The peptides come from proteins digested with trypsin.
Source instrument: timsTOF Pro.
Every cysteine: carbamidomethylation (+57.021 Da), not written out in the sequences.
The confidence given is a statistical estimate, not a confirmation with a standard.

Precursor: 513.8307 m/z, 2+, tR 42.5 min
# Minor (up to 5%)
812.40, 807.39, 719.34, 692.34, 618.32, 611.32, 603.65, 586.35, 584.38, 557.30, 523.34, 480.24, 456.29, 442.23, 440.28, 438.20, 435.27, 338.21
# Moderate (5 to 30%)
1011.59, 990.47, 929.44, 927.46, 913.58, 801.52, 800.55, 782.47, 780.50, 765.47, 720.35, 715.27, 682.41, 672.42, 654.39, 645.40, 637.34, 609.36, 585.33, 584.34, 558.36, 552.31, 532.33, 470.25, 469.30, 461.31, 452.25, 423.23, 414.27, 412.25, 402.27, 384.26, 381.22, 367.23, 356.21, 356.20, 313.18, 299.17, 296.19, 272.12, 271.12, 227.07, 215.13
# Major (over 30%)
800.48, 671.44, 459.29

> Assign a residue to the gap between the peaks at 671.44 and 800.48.
The gap comes to 129.04. The residue that fits is glutamate (E), residue mass 129.04.

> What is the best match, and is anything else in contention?
LLELVGAAIK
ID confidence: 0.99

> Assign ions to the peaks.
800.48 is y8, 671.44 is y7, 459.29 is y5, 558.36 is y6, 913.58 is y9, 782.47 is y8-H2O, 356.21 is b3, 469.30 is b4, 299.17 is int(VGAA), 313.18 is int(GAAI), 402.27 is y4, 338.21 is b3-H2O

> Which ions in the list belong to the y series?
y4, y5, y6, y7, y8 and y9.

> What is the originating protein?
ABC transporter permease protein (CCNA_02403, A0A0H3CC01), residues 86 to 95.

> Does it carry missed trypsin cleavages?
No missed cleavages.

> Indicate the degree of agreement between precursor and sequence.
The error is -1.6 ppm, given a calculated m/z of 513.8315.